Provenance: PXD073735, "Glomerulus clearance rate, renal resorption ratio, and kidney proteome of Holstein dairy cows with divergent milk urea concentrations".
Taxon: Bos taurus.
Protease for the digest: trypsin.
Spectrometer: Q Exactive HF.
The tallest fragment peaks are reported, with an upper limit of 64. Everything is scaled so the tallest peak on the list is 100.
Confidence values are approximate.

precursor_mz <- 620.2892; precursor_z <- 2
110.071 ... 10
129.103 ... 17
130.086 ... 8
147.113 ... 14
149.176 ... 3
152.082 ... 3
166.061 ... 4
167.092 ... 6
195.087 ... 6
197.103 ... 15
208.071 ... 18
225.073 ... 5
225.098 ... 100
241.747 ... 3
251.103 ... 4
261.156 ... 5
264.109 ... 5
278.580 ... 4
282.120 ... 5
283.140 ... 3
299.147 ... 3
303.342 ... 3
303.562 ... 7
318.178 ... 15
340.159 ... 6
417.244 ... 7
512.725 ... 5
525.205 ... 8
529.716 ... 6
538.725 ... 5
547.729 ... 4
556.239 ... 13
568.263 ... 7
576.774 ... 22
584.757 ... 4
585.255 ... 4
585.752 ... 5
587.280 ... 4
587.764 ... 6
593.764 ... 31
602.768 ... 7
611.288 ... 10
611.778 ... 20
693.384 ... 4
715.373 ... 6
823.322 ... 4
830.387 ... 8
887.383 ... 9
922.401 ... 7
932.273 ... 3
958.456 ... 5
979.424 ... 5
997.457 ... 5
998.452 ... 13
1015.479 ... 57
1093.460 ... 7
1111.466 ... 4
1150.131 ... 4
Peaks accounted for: [(110.071, "H immonium"), (129.103, "y1-H2O"), (130.086, "y1-NH3"), (147.113, "y1"), (167.092, "HG-CO internal"), (195.087, "HG internal"), (197.103, "a2"), (225.098, "b2"), (261.156, "y2"), (264.109, "b3-H2O"), (282.120, "b3"), (318.178, "y3"), (417.244, "y4"), (538.725, "b10-NH3^2"), (568.263, "y10-NH3^2"), (576.774, "y10^2"), (611.288, "parent-H2O^2"), (611.778, "parent-NH3^2"), (693.384, "y6"), (823.322, "b7"), (922.401, "b8"), (958.456, "y8"), (979.424, "b9"), (997.457, "y9-H2O"), (998.452, "y9-NH3"), (1015.479, "y9"), (1093.460, "b10")]
Putative peptide: SHGQDYLVGNK and a sodium ion in place of a proton (+21.982 Da), position not fixed by the fragments
Probability: 0.90
Protein match: Glutathione S-transferase A1 (GSTA1, Q28035)
Organism: Bos taurus
Measured neutral mass: 1238.564 Da